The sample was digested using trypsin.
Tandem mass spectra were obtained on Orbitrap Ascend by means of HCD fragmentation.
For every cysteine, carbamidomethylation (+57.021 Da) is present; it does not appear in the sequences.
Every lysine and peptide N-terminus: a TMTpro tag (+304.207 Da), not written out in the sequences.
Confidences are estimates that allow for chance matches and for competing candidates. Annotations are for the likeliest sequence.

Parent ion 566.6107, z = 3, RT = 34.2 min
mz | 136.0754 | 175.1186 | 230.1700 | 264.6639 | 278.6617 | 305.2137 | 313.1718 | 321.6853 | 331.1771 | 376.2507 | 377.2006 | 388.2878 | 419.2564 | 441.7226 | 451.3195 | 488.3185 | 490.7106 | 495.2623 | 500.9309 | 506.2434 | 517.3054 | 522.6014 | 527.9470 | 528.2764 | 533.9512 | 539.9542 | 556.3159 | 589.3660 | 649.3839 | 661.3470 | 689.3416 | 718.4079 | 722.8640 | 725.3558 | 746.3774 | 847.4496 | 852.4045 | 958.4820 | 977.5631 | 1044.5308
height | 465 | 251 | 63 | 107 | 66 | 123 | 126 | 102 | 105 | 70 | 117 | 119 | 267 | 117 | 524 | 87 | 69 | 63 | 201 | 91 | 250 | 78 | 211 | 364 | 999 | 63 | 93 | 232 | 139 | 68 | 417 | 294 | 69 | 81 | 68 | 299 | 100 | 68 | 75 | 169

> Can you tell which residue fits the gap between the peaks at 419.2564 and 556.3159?
A gap of 137.0595 fits histidine (H), residue mass 137.0589.

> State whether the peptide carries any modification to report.
Yes - phosphorylation on S3.

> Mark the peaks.
175.1186  y1+ +R
488.3185  y4+ +SIL
589.3660  y5+ +T
718.4079  y6+ +E
847.4496  y7+ +E
419.2564  b1+ +N
556.3159  b2+ +H
278.6617  b2++
490.7106  b5++ +S(ph)QE
958.4820  y8-NH3+
1044.5308  y9-H3PO4+
313.1718  b3-H3PO4++
377.2006  b4-H3PO4++
441.7226  b5-H3PO4++
506.2434  b6-H3PO4++
533.9512  p-H3PO4+++
305.2137  tag ion

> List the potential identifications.
NHS(ph)QEETSILR (0.99)

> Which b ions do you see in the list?
b1, b2 and b5.

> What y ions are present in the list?
y1, y4, y5, y6 and y7.

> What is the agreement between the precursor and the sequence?
m/z (calc) = 566.6108; error = -0.2 ppm.

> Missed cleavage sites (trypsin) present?
Zero.